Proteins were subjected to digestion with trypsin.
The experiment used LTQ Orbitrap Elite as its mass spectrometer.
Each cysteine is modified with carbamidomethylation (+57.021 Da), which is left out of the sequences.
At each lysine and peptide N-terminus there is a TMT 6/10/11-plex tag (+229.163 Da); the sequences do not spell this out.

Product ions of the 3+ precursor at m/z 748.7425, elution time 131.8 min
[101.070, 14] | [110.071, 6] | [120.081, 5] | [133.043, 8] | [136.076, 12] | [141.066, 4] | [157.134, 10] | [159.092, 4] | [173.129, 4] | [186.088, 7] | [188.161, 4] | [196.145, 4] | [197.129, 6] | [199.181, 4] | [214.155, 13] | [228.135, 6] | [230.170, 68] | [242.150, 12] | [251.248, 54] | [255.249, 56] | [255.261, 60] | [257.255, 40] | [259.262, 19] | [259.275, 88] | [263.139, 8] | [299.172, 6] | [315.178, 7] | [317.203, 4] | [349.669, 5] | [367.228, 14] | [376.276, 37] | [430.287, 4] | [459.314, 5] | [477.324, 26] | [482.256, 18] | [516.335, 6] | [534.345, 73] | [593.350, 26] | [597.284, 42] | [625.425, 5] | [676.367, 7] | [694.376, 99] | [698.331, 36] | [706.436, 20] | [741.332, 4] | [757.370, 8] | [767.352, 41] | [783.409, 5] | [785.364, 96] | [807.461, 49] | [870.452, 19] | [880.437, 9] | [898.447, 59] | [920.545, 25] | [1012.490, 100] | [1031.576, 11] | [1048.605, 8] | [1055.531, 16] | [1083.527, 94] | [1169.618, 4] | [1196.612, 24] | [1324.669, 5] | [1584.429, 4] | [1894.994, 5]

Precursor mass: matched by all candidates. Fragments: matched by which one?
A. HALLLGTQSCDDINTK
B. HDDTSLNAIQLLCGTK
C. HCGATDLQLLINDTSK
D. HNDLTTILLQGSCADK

HDDTSLNAIQLLCGTK, candidate B. b and y ions matched to peaks: 3 for A, 18 for B, 3 for C and 2 for D.

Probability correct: 99%
Peak identities: b7 (1012.490), y4 (694.376), b5 (785.364), b8 (1083.527), y3 (534.345), cleaved tag (230.170), b6 (898.447), y5 (807.461), b3 (597.284), b5-H2O (767.352), y1 (376.276), b4 (698.331), y2 (477.324), y6 (920.545), b9 (1196.612), a6 (870.452), b2 (482.256), a8 (1055.531), imm Q (101.070), b1 (367.228), internal IQ-CO (214.155), internal IQ (242.150), y7-NH3 (1031.576), b6-H2O (880.437), a5 (757.370), y7 (1048.605), imm C(cam) (133.043), internal NA (186.088), y4-H2O (676.367), internal LN (228.135), internal LNA (299.172), imm H (110.071), y3-H2O (516.335), b4²⁺ (349.669), y2-H2O (459.314), b10 (1324.669)